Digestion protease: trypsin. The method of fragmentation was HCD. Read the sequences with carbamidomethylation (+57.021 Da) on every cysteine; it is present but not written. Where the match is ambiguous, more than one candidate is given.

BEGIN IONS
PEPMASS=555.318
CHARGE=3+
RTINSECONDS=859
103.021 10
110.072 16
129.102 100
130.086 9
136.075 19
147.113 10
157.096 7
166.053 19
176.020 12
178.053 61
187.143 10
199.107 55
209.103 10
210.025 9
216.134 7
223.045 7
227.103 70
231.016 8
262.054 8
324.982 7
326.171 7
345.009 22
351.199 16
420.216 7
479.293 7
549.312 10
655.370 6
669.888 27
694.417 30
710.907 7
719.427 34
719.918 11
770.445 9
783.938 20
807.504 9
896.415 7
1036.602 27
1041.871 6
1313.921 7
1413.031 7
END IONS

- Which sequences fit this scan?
  PEVSSKGATISKKGFK, secure

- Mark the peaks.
  y1-H2O = 129.10; b2 = 227.10; a2 = 199.11; y14(2+) = 719.43; y6 = 694.42; y13(2+) = 669.89; y10 = 1036.60; y15(2+) = 783.94; y3 = 351.20; y1 = 147.11; prec-H2O(3+) = 549.31; y7 = 807.50; y1-NH3 = 130.09; b3 = 326.17; b9-H2O(2+) = 420.22; internal-SK = 216.13; y4 = 479.29; y14-NH3(2+) = 710.91

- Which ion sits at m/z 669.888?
  At m/z 669.888 the ion is y13(2+), which denotes the last 13 residues (SSKGATISKKGFK), charge 2+.